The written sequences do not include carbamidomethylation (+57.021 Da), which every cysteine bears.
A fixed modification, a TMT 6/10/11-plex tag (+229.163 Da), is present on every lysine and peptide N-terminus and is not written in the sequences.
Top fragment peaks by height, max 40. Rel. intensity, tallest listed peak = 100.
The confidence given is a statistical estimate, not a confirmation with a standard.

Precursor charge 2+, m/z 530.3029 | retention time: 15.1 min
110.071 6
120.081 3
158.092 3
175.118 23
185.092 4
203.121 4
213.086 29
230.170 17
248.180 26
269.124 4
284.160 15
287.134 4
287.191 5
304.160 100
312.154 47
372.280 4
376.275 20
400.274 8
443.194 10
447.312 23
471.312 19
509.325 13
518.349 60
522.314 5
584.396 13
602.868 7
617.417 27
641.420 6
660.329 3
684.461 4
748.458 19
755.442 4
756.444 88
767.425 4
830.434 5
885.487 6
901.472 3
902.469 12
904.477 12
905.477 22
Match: GLAIGDER
Confidence in the match: near certain, 99%
PTMs: only the fixed ones
Share of listed intensity explained: 44%
Cleavages seen: 7 of 7
Precursor neutral mass: 1058.591 Da
Order not fixed by the main ion series: none
Labelled peaks:
158.09 → y1-NH3
175.12 → y1
230.17 → cleaved tag
287.13 → y2-NH3
287.19 → b1
304.16 → y2
372.28 → a2
400.27 → b2
471.31 → b3
584.40 → b4
641.42 → b5
660.33 → y6
756.44 → b6
885.49 → b7

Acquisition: The sample derives from Thermochaetoides thermophila. Experimental condition: strain: CGMCC 3.17990; material: mycelium; medium: CCM medium; time: 3 days growth; temperature: 30, 50 and 55 °C mixed in one TMT set; fraction: 9. Protease used: trypsin. Measured on Q Exactive Plus (HCD).